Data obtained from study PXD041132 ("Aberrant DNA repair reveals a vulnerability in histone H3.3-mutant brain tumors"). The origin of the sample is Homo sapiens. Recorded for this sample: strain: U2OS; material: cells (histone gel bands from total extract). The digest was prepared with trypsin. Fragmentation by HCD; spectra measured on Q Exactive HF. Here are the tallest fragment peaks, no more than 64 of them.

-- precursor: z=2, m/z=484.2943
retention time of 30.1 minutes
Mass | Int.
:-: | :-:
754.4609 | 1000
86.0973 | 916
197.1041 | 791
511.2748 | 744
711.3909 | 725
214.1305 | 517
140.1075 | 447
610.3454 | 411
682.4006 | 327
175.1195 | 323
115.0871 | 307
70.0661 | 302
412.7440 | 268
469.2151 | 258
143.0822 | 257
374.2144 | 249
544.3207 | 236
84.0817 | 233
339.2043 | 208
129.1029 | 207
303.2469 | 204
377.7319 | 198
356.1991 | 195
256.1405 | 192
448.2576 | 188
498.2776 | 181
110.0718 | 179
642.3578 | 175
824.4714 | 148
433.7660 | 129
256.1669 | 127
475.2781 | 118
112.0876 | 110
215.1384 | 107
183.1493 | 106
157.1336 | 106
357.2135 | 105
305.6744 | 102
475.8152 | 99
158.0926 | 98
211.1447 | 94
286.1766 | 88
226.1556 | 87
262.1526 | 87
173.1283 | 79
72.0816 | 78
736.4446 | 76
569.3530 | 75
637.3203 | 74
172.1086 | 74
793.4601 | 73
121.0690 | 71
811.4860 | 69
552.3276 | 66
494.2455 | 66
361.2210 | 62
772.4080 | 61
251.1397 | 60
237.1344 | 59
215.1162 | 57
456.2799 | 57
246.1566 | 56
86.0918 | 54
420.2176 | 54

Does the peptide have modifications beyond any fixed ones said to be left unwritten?
Yes. Modification entry: propionylation on K7.

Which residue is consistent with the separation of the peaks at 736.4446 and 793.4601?
The residue matching the gap of 57.0155 is glycine (G), residue mass 57.0215.

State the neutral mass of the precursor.
Multiplying (m/z − 1.00728) by 2 gives a neutral mass of 966.574 Da.

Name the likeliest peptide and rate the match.
GRPIAGK[Propionyl]GR (90%)

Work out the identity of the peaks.
70.0661: imm. P | 86.0973: imm. L/I | 112.0876: imm. R-NH3 | 158.0926: y1-NH3 | 175.1195: y1 | 197.1041: b2-NH3 | 214.1305: b2 | 215.1162: y2-NH3 | 339.2043: int. PIAG | 377.7319: y7 2+ | 544.3207: y5 | 552.3276: b6 | 736.4446: b7 | 754.4609: y7 | 793.4601: b8